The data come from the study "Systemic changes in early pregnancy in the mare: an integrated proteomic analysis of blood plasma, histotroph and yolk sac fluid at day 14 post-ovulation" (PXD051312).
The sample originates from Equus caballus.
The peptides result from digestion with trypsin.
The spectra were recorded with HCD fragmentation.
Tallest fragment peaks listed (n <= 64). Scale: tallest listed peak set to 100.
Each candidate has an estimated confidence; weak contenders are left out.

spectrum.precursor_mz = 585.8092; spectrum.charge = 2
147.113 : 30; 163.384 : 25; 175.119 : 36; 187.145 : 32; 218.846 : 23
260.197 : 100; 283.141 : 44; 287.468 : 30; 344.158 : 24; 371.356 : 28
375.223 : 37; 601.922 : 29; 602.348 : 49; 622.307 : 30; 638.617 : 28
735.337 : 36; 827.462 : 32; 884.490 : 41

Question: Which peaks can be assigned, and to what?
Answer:
147.113,y1
260.197,y2
283.141,QGP internal
344.158,b4
375.223,y3
602.348,y6
827.462,y8
884.490,y9

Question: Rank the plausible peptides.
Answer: SAQGPQGAVDLK, probability 0.99

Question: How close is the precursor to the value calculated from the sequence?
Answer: theoretical_mz=585.8093; error=-0.2 ppm.

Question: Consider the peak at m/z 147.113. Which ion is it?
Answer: The ion at m/z 147.113 is y1, corresponding to the last residue (K), charge 1+.

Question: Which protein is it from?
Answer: Solute carrier family 36 member 2 (SLC36A2, F6RY40), residues 6 to 17.

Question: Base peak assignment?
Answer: The peak at m/z 260.197 is assigned to y2, which represents the last 2 residues (LK), charge 1+.